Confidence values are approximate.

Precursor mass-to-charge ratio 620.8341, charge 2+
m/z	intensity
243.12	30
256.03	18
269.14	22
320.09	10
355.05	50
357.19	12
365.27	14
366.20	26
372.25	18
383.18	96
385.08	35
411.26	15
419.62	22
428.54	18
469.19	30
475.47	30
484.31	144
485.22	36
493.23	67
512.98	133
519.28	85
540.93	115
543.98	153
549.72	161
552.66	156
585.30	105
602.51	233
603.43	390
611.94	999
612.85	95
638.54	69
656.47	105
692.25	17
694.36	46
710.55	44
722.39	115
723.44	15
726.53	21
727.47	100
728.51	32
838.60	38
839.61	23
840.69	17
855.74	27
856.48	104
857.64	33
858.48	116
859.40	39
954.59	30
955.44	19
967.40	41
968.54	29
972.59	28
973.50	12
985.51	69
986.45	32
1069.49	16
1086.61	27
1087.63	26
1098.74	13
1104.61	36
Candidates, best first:
1. AAIEEAHK(+8.01)NNK(+8.01), near certain
Chemical formula: C39[13C]12H85N13[15N]4O18; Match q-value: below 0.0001; From protein: 3-hexulose-6-phosphate synthase (SAV0570, Q99W39); Residues: 94-104; Organism: Staphylococcus aureus; Observed mass: 1239.654 Da; Stretches of unproven order: none
Peaks accounted for:
243.12	30	unknown
256.03	18	unknown
269.14	22	y2
320.09	10	unknown
355.05	50	unknown
357.19	12	unknown
365.27	14	unknown
366.20	26	y3-NH3
372.25	18	unknown
383.18	96	y3
385.08	35	b4
411.26	15	unknown
419.62	22	unknown
428.54	18	unknown
469.19	30	unknown
475.47	30	unknown
484.31	144	y8-H2O++
485.22	36	unknown
493.23	67	y8++
512.98	133	unknown
519.28	85	y4
540.93	115	y9-H2O++
543.98	153	b10++
549.72	161	y9++
552.66	156	unknown
585.30	105	b6
602.51	233	unknown
603.43	390	unknown
611.94	999	precursor-H2O++
612.85	95	unknown
638.54	69	unknown
656.47	105	y5
692.25	17	unknown
694.36	46	a7
710.55	44	unknown
722.39	115	b7
723.44	15	b7 iso1
726.53	21	unknown
727.47	100	y6
728.51	32	y6 iso1
838.60	38	y7-H2O
839.61	23	y7-H2O iso1
840.69	17	unknown
855.74	27	unknown
856.48	104	y7
857.64	33	y7 iso1
858.48	116	b8
859.40	39	b8 iso1
954.59	30	b9-H2O
955.44	19	unknown
967.40	41	unknown
968.54	29	unknown
972.59	28	b9
973.50	12	b9 iso1
985.51	69	y8
986.45	32	y8 iso1
1069.49	16	b10-NH3
1086.61	27	b10
1087.63	26	unknown
1098.74	13	unknown
1104.61	36	unknown

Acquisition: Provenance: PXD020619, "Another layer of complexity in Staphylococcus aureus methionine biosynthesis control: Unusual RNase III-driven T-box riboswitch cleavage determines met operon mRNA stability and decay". The origin of the sample is Staphylococcus aureus subsp. aureus str. Newman. Sample details: strain: Newman; material: cells; medium: chemically defined medium without methionine; treatment: methionine addition after methionine deprivation; dose: 10 mM methionine. The proteins underwent trypsin digestion. Fragments were measured at unit resolution, so match them within 0.5 m/z.